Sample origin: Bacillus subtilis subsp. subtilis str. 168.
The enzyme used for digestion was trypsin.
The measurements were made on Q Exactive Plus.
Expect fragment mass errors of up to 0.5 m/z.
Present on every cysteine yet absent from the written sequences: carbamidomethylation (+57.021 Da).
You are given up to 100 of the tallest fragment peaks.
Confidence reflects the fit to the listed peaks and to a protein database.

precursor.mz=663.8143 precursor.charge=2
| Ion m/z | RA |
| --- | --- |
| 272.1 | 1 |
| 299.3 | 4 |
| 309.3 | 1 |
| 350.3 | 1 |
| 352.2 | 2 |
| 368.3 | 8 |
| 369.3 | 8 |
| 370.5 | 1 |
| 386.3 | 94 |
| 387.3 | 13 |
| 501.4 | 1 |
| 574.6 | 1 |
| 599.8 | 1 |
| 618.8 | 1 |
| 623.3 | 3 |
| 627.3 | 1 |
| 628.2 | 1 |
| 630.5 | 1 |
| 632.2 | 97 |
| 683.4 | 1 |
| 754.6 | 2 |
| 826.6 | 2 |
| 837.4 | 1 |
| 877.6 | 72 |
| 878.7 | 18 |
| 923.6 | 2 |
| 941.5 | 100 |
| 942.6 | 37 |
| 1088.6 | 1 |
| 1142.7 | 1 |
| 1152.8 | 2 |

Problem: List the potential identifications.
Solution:
1. [Formyl]-RPGSM[Oxidation]GPVDPNR	0.85

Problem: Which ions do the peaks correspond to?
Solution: {"y3 +PNR": 386.3, "y4 +D": 501.4, "y7 +GPV": 754.6, "b8": 826.6, "b9 +D": 941.5, "b11 +PN": 1152.8, "y3-H2O": 368.3, "b9-H2O": 923.6, "y3+i": 387.3, "b9+i": 942.6}

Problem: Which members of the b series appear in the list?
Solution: b8, b9 and b11.

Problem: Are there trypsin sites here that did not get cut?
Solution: Zero missed sites.

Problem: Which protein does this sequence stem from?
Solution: Large ribosomal subunit protein uL3 (rplC, P42920), residues 142 to 153.